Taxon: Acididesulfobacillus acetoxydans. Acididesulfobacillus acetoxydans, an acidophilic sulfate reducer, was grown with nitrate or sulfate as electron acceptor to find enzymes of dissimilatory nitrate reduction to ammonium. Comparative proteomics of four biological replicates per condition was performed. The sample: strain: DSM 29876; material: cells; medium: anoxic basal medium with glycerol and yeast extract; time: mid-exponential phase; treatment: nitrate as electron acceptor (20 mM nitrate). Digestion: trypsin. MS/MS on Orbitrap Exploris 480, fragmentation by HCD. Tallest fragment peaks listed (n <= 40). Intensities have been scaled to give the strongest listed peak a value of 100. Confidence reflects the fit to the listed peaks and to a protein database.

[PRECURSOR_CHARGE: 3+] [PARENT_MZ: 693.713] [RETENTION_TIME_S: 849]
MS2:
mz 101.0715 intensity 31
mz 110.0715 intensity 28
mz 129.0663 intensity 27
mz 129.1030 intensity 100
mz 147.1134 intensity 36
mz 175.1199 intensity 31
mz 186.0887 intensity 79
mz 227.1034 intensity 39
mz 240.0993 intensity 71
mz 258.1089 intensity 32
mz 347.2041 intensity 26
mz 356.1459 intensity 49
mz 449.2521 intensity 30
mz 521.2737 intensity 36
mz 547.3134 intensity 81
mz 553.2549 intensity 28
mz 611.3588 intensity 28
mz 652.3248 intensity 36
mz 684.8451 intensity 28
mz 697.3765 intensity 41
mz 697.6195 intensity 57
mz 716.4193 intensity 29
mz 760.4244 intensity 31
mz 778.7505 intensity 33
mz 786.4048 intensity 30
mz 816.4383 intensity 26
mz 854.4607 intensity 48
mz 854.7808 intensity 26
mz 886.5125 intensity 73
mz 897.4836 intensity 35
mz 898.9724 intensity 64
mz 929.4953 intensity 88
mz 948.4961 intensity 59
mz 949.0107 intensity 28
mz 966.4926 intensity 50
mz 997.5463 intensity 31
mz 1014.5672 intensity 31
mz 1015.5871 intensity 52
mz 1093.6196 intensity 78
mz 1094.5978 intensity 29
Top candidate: MAAAHAVLSNVQGQNAQLKK (prob. 90%)
Monoisotopic mass: 2078.1055 Da
Matched intensity: 25%
Neutral mass: 2078.117 Da
Order taken from the database: M1-A6, L8-N10, G13-K19
Marked peaks:
m/z 147.1134: y1
m/z 886.5125: y8
m/z 1014.5672: y9
m/z 553.2549: b6
m/z 652.3248: b7
m/z 966.4926: b10
m/z 129.1030: y1-18
m/z 997.5463: y9-17
m/z 101.0715: imm Q
m/z 110.0715: imm H